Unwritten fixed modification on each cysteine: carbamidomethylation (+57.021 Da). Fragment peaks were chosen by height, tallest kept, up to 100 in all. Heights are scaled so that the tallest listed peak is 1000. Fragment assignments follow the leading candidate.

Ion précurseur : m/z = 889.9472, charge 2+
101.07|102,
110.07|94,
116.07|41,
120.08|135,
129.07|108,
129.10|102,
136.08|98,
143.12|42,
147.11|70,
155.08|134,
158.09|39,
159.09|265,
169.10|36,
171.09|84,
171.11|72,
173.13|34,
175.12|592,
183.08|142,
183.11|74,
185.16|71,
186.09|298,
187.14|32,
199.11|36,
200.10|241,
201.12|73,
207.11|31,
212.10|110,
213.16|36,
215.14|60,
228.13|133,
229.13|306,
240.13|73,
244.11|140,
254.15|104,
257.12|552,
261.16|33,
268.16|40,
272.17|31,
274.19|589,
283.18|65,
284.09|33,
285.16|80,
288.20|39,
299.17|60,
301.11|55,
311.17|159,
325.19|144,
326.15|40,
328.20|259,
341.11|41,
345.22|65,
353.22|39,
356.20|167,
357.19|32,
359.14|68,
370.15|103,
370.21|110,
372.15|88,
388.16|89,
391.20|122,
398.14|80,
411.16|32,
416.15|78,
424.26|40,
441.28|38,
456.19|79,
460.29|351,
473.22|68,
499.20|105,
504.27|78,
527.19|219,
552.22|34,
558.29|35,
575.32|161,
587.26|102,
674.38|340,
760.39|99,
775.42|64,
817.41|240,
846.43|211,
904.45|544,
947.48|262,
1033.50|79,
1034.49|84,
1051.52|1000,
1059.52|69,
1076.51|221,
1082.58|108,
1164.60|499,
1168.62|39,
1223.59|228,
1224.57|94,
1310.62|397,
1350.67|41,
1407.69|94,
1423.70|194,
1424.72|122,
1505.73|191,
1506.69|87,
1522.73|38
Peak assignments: 175.12 (y1 +R), 391.20 (y3 +SE), 504.27 (y4 +L), 575.32 (y5 +A), 674.38 (y6 +V), 846.43 (y8 +GD), 947.48 (y9 +T), 1076.51 (y10 +E), 1223.59 (y11 +F), 1310.62 (y12 +S), 1423.70 (y13 +L), 129.07 (b2 +GA), 186.09 (b3 +G), 257.12 (b4 +A), 356.20 (b5 +V), 558.29 (y5-NH3), 817.41 (y16-NH3^2), 101.07 (a2), 158.09 (a3), 229.13 (a4), 328.20 (a5), 200.10 (int. AGA), 228.13 (int. GAV), 299.17 (int. AGAV), 120.08 (F immonium)
Putative peptide: GAGAVLSFETGDVALSER
Est. probability: 99%
PTMs: none
Precursor mass error: -2.7 ppm
Bonds covered: 14 of 17
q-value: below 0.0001
Protein match: Cystathionine beta-lyase (met-2, Q1K8G0)
Protein's organism: Neurospora crassa

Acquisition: Sample origin: Neurospora crassa. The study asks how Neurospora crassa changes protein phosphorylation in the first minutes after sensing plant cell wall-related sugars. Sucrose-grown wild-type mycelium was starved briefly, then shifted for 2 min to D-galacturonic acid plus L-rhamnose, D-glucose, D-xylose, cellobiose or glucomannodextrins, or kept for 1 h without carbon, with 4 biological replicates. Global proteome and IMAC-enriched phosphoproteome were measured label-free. Experimental condition: strain: FGSC 2489; genotype: wild type; medium: Vogel's salts, pre-grown on 2% sucrose; treatment: D-galacturonic acid + L-rhamnose; dose: 1 mM each; time: 2 minute. Digestion enzyme: trypsin. Instrument | Q Exactive.